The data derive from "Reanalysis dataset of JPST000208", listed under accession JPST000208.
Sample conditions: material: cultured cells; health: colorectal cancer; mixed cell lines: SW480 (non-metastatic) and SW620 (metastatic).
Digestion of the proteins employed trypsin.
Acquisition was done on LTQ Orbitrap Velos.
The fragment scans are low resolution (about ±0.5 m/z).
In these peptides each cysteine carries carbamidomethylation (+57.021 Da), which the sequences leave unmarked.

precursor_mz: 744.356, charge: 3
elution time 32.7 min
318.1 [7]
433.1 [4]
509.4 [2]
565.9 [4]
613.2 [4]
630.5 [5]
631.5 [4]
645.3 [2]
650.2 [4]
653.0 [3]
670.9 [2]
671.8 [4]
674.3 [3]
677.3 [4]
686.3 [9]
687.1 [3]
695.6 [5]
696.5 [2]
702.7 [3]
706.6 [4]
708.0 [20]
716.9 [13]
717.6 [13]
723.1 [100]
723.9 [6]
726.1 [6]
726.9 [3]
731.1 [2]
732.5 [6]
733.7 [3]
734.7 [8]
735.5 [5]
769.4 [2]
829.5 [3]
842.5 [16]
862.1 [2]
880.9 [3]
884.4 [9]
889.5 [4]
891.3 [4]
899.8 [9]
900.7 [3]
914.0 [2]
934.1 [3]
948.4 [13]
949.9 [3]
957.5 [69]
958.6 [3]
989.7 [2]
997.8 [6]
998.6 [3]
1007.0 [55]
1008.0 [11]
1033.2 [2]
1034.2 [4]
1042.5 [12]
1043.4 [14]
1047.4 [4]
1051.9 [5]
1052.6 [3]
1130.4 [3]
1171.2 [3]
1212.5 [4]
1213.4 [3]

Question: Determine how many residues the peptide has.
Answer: 18 residues long.

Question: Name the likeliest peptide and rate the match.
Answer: M(ox)AVDDFNLKYENEHSFKK
Probability: 0.99

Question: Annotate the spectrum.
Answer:
b3+ 318.1
b4+ 433.1
y4+ 509.4
b6-H2O+ 677.3
y13++ 842.5
b14++ 862.1
y7+ 889.5
y14++ 899.8
y15-H2O++ 948.4
y15++ 957.5
y16++ 1007.0
y17++ 1042.5
b17++ 1043.4

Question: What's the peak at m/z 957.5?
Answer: At m/z 957.5 the ion is y15++, which denotes the last 15 residues (DDFNLKYENEHSFKK), charge 2+.